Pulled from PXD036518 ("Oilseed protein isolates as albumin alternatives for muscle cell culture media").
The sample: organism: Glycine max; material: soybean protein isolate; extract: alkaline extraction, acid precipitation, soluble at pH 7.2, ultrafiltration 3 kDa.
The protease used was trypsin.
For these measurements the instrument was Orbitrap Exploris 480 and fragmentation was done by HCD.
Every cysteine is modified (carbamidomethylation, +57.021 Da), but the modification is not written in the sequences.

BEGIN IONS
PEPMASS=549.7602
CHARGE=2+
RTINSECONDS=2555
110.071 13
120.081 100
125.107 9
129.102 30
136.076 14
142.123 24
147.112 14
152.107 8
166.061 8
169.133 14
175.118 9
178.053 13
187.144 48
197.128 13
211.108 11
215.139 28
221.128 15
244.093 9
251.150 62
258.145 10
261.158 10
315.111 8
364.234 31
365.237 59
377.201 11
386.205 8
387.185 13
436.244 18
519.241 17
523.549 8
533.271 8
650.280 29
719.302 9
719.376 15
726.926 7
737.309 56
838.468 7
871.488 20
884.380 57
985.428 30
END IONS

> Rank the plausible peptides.
LTFSMDQEK
Estimated confidence: secure

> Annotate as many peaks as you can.
120.081: imm F, 129.102: y1-18, 147.112: y1, 187.144: a2, 197.128: b2-18, 215.139: b2, 244.093: internal-DQ, 258.145: y2-18, 386.205: y3-18, 387.185: y3-17, 519.241: y4, 650.280: y5, 719.302: y6-18, 737.309: y6, 884.380: y7, 985.428: y8